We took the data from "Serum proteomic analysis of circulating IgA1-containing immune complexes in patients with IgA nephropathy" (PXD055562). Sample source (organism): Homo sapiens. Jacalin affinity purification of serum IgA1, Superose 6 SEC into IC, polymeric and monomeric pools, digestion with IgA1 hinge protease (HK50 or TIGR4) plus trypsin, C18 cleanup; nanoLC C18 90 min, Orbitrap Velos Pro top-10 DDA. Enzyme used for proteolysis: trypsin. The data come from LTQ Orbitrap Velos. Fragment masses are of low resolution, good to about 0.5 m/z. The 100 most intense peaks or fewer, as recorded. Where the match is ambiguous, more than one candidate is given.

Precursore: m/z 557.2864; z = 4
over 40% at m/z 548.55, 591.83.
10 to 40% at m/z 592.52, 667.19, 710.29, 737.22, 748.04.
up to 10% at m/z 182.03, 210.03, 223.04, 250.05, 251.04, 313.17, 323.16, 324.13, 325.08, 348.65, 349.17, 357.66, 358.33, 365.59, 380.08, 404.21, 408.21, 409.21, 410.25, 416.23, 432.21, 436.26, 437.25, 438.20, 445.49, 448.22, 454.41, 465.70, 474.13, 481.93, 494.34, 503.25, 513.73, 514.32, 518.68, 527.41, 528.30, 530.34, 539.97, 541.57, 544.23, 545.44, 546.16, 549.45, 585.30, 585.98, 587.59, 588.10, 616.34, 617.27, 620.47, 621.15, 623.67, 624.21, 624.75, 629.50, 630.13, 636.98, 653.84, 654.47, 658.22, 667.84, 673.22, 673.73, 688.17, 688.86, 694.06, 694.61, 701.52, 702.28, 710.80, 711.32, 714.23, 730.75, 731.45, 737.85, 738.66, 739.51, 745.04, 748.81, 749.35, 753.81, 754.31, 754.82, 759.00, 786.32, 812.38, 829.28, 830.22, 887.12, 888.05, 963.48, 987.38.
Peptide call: QVLLPSKDVMQGTDEHVVCK
Assignment confidence: almost certain
Modifications: none; Formula: C95H160N26O31S2; Precursor mass error: -0.9 ppm; Matched intensity: 33%; From protein: Immunoglobulin heavy constant mu (IGHM, P01871); Measured neutral mass: 2225.116 Da; Termini: one end was not made by the enzyme; Stretches of unproven order: Q1-V2, P5-K7, D8-E15, H16-V17, V18-K20
Peak assignments:
349.17	y3
436.26	b4-H2O
437.25	b4-NH3
438.20	b4-NH3 isotope
585.30	y5
591.83	y16^3
667.19	y18^3
730.75	y13^2
748.04	b14-H2O^2
887.12	y16^2